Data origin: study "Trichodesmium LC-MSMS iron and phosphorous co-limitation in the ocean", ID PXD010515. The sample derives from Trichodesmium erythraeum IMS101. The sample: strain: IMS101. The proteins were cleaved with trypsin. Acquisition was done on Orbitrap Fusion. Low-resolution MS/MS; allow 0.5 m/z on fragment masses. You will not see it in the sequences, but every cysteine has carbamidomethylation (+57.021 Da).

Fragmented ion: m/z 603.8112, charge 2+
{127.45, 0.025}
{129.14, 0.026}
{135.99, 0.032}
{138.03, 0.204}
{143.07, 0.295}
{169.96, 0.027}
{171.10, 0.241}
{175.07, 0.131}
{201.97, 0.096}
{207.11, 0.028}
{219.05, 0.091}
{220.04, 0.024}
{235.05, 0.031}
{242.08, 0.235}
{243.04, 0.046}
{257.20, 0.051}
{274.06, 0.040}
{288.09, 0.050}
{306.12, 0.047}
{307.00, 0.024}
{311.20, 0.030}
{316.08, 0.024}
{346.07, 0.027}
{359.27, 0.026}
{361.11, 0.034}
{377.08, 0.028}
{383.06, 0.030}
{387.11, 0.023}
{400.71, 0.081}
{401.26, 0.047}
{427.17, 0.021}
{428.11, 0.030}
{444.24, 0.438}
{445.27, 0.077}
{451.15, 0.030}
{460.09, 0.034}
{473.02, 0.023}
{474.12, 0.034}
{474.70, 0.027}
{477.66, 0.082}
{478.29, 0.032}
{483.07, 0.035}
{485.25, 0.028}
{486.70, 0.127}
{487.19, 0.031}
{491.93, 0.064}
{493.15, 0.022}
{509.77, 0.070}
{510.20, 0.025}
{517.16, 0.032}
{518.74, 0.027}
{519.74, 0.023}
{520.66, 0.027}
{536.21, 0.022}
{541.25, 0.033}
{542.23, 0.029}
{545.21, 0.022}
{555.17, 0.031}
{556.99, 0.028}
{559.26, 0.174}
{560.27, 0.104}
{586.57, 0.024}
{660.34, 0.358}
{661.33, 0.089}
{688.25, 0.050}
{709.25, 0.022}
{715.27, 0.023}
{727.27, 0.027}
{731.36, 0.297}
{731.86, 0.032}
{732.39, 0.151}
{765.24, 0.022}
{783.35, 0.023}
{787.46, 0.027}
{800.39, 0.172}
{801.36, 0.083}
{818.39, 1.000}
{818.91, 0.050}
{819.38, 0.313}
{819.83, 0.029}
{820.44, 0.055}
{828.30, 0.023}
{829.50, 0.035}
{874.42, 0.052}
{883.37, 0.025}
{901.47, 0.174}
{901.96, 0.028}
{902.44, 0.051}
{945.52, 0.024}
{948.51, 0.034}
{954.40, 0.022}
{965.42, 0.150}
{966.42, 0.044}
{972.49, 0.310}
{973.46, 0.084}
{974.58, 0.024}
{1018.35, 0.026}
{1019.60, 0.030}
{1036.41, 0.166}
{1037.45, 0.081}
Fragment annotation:
y1+ 175.07
y2+ 274.06
y4+ 444.24
y5+ 559.26
y6+ 660.34
y7+ 731.36
y8+ 818.39
y9+ 965.42
y10+ 1036.41
b2+ 171.10
b3+ 242.08
y4-NH3+ 427.17
y5-H2O+ 541.25
y8-H2O+ 800.39
y8-H2O++ 400.71
a2+ 143.07
a4+ 361.11
y4+ isotope 445.27
y6+ isotope 661.33
y9+ isotope 966.42
y10+ isotope 1037.45
Sequences that fit:
* AVAM[Oxidation]SATDGLVR: near certain
Formula: C49H87N15O18S
Monoisotopic mass: 1205.6074 Da
Precursor mass error: +0.4 ppm
Matched intensity: 51%
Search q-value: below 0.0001
Order taken from the database: A1-V2, G9-L10